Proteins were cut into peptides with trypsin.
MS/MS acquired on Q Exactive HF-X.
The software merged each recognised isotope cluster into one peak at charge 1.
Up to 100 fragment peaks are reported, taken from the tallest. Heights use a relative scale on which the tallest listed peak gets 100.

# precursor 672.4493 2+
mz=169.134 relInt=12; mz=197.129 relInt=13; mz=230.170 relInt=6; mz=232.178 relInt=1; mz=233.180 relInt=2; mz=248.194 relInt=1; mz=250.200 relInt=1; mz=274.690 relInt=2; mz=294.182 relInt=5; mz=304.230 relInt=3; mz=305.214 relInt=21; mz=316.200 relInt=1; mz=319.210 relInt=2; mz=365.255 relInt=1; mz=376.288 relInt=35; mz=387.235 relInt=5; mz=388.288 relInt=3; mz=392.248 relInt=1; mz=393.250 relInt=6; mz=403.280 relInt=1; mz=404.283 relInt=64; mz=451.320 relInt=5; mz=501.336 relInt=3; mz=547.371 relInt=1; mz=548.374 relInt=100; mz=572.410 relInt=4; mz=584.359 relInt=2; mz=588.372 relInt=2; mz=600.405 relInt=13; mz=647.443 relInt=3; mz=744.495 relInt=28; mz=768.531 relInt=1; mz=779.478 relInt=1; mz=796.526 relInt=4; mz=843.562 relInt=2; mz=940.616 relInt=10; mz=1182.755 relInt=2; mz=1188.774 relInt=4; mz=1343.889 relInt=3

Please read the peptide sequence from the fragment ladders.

Precursor m/z 672.4493, charge 2+, neutral mass 1342.884 Da.

y-ion ladder, read starting at the C-terminus, from H2O plus a proton (19.018):
y1 451.320: +432.302 = K(+304.21)
y2 548.374: +97.054 = P
y3 647.443: +99.069 = V
y4 744.495: +97.052 = P
y5 843.562: +99.067 = V
y6 940.616: +97.054 = P
MH+ exceeds the last y ion by 403.28, corresponding to V with the terminal +304.21

b series | from N-terminus | start H+ (1.007):
b1 404.283: +403.276 = V with the terminal +304.21
b2 501.336: +97.053 = P
b3 600.405: +99.069 = V
b5 796.526: +196.121 = a gap, perhaps P + V
Going from the last b ion to the whole peptide (MH+ minus water): 529.35 = a gap, perhaps K(+304.21) + P

For the matched peptide, [TMTpro]-VPVPVPK[TMTpro], the calculated mass is 1342.883 Da.

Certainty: confident, 99%
Peak labels: 451.320 [y1]; 548.374 [y2]; 647.443 [y3]; 744.495 [y4]; 843.562 [y5]; 940.616 [y6]; 404.283 [b1]; 501.336 [b2]; 600.405 [b3]; 796.526 [b5]; 376.288 [a1]; 572.410 [a3]; 768.531 [a5]; 1343.889 [precursor]; 169.134 [internal PV-CO]; 197.129 [internal PV]; 294.182 [internal PVP]; 393.250 [internal PVPV]; 305.214 [whole tag]